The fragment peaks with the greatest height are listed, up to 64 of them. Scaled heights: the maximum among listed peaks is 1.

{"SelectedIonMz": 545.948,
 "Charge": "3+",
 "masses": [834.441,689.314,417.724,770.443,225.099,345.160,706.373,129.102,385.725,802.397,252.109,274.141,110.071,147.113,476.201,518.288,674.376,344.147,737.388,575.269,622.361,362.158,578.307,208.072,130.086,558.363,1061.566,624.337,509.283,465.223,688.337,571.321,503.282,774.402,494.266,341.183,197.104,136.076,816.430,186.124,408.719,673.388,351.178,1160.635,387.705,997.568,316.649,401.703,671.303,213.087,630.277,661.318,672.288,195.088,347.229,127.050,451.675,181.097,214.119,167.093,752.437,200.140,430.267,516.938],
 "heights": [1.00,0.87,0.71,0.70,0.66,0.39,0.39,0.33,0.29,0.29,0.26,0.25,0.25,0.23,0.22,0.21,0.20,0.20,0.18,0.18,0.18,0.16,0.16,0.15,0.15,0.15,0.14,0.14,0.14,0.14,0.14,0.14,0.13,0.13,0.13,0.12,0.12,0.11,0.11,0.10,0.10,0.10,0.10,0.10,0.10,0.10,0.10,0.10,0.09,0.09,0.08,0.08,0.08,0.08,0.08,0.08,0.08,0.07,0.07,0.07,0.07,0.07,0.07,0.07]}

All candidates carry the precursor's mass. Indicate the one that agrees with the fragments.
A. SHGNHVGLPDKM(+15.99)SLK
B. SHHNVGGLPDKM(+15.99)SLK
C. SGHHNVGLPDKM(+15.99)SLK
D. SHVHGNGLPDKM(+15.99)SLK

It is B, SHHNVGGLPDKM(+15.99)SLK. b and y ions matched to peaks: 14 for A, 19 for B, 12 for C and 14 for D.

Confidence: confident
Fragment matches:
| m/z | ion |
|---|---|
| 110.071 | immonium H |
| 129.102 | y1-H2O+ |
| 130.086 | y1-NH3+ |
| 147.113 | y1+ |
| 186.124 | int NV-CO |
| 197.104 | a2+ |
| 213.087 | int PD |
| 214.119 | int NV |
| 225.099 | b2+ |
| 252.109 | int HN |
| 316.649 | b6++ |
| 341.183 | int PDK |
| 344.147 | b3-H2O+ |
| 345.160 | b7++ |
| 347.229 | y3+ |
| 351.178 | int HNV |
| 362.158 | b3+ |
| 385.725 | y7-CH4SO++ |
| 401.703 | b8++ |
| 408.719 | y7-H2O++ |
| 417.724 | y7++ |
| 430.267 | y4-CH4SO+ |
| 476.201 | b4+ |
| 494.266 | y4+ |
| 516.938 | y14+++ |
| 558.363 | y5-CH4SO+ |
| 575.269 | b5+ |
| 622.361 | y5+ |
| 661.318 | a7+ |
| 671.303 | b7-H2O+ |
| 672.288 | b7-NH3+ |
| 673.388 | y6-CH4SO+ |
| 674.376 | y13-CH4SO++ |
| 688.337 | int PDKM(+15.99)SL |
| 689.314 | b7+ |
| 706.373 | y13++ |
| 737.388 | y6+ |
| 770.443 | y7-CH4SO+ |
| 774.402 | a8+ |
| 802.397 | b8+ |
| 816.430 | y7-H2O+ |
| 834.441 | y7+ |
| 997.568 | y10-CH4SO+ |
| 1061.566 | y10+ |
| 1160.635 | y11+ |